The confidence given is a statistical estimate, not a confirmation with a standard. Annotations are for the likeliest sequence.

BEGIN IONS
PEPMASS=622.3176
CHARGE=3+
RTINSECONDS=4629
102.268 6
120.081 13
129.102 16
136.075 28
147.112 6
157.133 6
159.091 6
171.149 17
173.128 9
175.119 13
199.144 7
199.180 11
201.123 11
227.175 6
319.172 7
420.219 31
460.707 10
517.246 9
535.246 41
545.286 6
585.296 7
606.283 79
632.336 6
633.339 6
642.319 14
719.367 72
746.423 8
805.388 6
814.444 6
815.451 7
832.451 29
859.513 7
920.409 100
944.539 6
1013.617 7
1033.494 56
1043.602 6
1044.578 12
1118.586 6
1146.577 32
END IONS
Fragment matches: [(175.119, "y1 +R"), (319.172, "y3 +SG"), (420.219, "y4 +T"), (535.246, "y5 +D"), (606.283, "y6 +A"), (719.367, "y7 +L"), (832.451, "y8 +L"), (585.296, "b5"), (642.319, "b6 +G"), (805.388, "b7 +Y"), (920.409, "b8 +D"), (460.707, "b8 2+"), (1033.494, "b9 +I"), (517.246, "b9 2+"), (1146.577, "b10 +L"), (814.444, "y8-H2O"), (1118.586, "a10"), (199.180, "internal IL-CO"), (227.175, "internal IL"), (136.075, "imm(Y)")]
Leading candidate: RAVEEGYDILLADTSGR (very high)
Mods: none | Elemental formula: C79H129N23O29 | Calculated mass: 1863.9327 Da | Bond coverage: 11 of 16 | From protein: SRP54-type proteins GTP-binding domain-containing protein (AXG93_2675s1060, A0A176VQK1) | Location: 257-273 | Species: Marchantia polymorpha | Residues the ladder does not order: R1-E5, S15-G16

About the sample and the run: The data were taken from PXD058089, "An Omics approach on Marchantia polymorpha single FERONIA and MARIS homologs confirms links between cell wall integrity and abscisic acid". Biological source: Marchantia polymorpha. Sample details: run type: fraction series; material: thallus with rhizoids; pooled conditions: Tak-1, Tak-2, Mpfer-1, Mpmri-1; extract: strong cation exchange fractionation; fraction: SCX fraction 8. The digestion used trypsin. The instrument in this experiment was Q Exactive Plus; ions were fragmented by HCD.